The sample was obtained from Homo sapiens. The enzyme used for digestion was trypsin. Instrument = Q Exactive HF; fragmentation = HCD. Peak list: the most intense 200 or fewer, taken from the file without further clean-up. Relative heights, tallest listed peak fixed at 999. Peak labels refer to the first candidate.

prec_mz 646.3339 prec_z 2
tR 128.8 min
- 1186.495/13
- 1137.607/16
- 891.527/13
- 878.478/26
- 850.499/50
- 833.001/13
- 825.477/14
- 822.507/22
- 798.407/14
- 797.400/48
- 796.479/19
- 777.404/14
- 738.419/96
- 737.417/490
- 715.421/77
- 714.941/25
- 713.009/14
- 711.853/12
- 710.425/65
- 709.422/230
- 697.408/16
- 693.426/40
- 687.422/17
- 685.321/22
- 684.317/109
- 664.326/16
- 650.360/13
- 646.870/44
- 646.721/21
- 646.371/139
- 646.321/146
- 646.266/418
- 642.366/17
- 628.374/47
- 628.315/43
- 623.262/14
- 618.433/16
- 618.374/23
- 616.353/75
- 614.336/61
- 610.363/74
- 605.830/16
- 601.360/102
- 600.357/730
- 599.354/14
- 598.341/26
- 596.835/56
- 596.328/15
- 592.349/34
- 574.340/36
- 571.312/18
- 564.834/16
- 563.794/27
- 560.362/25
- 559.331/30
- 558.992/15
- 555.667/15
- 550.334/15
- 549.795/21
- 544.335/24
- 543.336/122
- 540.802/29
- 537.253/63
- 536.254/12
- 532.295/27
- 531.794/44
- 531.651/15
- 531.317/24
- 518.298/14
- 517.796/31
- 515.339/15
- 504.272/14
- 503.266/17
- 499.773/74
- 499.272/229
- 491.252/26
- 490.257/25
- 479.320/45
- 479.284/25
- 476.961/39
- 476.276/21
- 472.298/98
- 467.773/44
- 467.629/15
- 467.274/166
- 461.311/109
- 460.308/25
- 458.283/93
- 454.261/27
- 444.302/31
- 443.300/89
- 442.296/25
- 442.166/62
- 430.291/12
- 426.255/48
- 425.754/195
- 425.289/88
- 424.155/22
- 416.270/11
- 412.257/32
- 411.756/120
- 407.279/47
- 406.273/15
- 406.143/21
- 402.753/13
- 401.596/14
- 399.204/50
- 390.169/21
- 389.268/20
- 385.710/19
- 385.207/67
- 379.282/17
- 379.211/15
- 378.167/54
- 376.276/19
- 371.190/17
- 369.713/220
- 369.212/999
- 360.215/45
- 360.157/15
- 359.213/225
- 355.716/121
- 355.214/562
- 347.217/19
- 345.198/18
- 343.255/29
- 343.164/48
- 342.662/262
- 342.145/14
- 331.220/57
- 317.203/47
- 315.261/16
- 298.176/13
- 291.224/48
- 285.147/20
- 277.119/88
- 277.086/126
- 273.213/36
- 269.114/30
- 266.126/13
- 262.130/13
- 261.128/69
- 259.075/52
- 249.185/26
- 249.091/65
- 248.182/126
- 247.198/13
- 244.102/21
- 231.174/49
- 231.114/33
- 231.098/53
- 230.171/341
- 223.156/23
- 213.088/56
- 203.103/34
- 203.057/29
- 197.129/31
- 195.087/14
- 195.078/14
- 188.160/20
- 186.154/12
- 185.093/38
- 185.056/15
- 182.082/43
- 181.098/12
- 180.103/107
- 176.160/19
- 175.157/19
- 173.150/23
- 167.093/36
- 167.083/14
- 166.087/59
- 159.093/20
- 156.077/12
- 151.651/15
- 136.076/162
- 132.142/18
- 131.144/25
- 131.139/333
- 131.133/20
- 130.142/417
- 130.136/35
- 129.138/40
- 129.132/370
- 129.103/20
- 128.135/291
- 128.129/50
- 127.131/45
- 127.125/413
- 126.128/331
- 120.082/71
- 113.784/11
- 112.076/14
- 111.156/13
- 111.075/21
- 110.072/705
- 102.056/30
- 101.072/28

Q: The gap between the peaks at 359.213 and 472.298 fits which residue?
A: They sit 113.085 apart, and that matches leucine or isoleucine (L/I) (residue mass 113.084).

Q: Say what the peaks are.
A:
- 166.087: y1
- 442.166: y3
- 359.213: b1
- 472.298: b2
- 543.336: b3
- 600.357: b4
- 737.417: b5
- 369.212: b5 2+
- 850.499: b6
- 425.754: b6 2+
- 499.272: b7 2+
- 563.794: b8 2+
- 277.119: y2-H2O
- 378.167: y3-CH4SO
- 424.155: y3-H2O
- 491.252: y4-CH4SO
- 628.315: y5-CH4SO
- 331.220: a1
- 515.339: a3
- 709.422: a5
- 822.507: a6
- 614.336: precursor-CH4SO 2+
- 167.093: int GH-CO
- 195.087: int GH
- 249.091: int M(ox)E-CO
- 259.075: int M(ox)E-H2O
- 261.128: int IM(ox)
- 266.126: int AGH
- 277.086: int M(ox)E
- 379.211: int IAGH
- 390.169: int IM(ox)E
- 102.056: Imm-E
- 110.072: Imm-H
- 120.082: Imm-F
- 230.171: cleaved tag
- 126.128: reporter
- 127.125: reporter
- 127.131: reporter
- 128.129: reporter
- 128.135: reporter
- 129.132: reporter
- 129.138: reporter
- 130.136: reporter
- 130.142: reporter
- 131.133: reporter
- 131.139: reporter
- 131.144: reporter
- 111.075: Imm-H M+1
- 132.142: reporter M+1
- 231.174: cleaved tag M+1
- 262.130: int IM(ox) M+1
- 360.215: b1 M+1
- 369.713: b5 2+ M+1
- 426.255: b6 2+ M+1
- 499.773: b7 2+ M+1
- 544.335: b3 M+1
- 601.360: b4 M+1
- 710.425: a5 M+1
- 738.419: b5 M+1

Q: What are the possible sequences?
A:
  (tmt)-EIAGHIM(ox)EF, 0.99

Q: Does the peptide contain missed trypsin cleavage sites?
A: Missed cleavages: none.

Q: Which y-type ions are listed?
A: y1 and y3.

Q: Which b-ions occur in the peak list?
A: b1, b2, b3, b4, b5, b6, b7 and b8.

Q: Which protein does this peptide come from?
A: Pumilio homolog 1 (PUM1, Q14671), residues 848 to 856.